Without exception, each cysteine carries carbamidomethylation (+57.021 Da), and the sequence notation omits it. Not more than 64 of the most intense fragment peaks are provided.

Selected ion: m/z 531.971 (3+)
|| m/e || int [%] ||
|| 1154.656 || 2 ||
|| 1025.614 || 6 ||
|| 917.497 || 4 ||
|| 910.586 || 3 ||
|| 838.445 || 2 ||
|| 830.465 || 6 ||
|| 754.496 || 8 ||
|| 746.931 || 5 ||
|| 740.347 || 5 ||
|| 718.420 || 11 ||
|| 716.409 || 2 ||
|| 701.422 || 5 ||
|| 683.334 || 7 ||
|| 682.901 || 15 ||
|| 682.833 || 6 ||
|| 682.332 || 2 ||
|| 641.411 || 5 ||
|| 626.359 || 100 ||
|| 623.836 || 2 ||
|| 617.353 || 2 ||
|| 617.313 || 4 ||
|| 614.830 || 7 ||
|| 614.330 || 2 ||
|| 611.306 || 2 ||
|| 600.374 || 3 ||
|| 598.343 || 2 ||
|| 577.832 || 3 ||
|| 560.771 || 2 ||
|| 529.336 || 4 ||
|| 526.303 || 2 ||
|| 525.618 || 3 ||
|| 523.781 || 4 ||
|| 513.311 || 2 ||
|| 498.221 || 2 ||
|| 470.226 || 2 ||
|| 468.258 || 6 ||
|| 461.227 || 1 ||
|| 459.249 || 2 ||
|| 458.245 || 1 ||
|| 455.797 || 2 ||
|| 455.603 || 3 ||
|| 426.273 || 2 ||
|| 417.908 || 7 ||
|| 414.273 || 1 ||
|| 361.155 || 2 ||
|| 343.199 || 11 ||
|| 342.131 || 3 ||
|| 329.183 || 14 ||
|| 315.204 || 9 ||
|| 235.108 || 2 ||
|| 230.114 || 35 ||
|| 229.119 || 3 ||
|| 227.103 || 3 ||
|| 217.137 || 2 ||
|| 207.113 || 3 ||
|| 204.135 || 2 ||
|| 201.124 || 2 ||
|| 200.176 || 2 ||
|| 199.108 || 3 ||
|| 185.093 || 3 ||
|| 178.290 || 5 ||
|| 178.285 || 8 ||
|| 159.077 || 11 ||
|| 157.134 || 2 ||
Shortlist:
  TGALPEDGVIARPLGK [99%]
Molecular formula: C70H120N20O22 | Calculated monoisotopic mass: 1592.8886 Da | Bonds covered: 11 of 15 | Protein match: Uncharacterized HTH-type transcriptional regulator YhjC (yhjC, P37641) | Protein's organism: Escherichia coli
Identified fragments: 626.36 y12^2+ | 230.11 b3 | 682.90 y13^2+ | 159.08 b2 | 718.42 y14^2+ | 343.20 b4 | 315.20 a4 | 754.50 y7 | 1025.61 y10 | 746.93 y15^2+ | 641.41 y6 | 342.13 int PED | 910.59 y9 | 455.60 y13^3+ | 227.10 int PE | 199.11 int PE-CO | 577.83 y11^2+ | 498.22 int PEDGV | 513.31 y10^2+ | 617.35 y12-H2O^2+ | 1154.66 y11 | 455.80 y9^2+ | 611.31 int PEDGVI | 204.14 y2 | 414.27 y4

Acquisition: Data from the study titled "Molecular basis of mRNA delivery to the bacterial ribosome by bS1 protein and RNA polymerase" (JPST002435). Sample origin: Escherichia coli. Sample details: fraction: peptide SEC fraction 10. Proteins were subjected to digestion with trypsin. Fragmentation by HCD; spectra measured on Orbitrap Fusion Lumos.